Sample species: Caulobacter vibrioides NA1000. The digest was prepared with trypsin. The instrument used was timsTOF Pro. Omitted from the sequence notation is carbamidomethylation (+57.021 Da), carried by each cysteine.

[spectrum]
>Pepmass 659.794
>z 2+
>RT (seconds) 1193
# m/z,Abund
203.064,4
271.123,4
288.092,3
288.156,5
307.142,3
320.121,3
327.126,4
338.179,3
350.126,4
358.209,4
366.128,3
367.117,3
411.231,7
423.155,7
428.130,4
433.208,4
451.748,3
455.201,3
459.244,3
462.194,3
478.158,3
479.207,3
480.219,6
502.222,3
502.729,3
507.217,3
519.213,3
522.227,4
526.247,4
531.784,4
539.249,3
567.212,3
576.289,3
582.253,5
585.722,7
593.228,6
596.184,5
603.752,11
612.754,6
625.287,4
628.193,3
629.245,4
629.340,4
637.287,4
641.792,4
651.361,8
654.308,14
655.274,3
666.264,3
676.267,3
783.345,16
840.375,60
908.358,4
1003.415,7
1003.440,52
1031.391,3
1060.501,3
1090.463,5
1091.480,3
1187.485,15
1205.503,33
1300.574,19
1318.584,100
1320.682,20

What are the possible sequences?
IN(deam)SYGEQDTYK
Match probability: 0.99

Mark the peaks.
{"parent": 1318.584, "y7": 840.375, "y8": 1003.440, "y10": 1205.503, "y6": 783.345, "y10-18": 1187.485, "y5": 654.308, "y3": 411.231, "y9": 1090.463, "a3": 288.156, "y4": 526.247, "b8": 908.358, "int(N(deam)S)": 203.064, "y5-17": 637.287, "b4": 479.207, "b4-17": 462.194, "b5-17": 519.213, "int(N(deam)SY)": 366.128, "y8^2": 502.222}

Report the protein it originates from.
TonB-dependent outer membrane receptor (CCNA_01155, A0A0H3C8S1), residues 622 to 632.

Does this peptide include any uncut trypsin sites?
None present.

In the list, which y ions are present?
y3, y4, y5, y6, y7, y8, y9 and y10.

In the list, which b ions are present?
b4 and b8.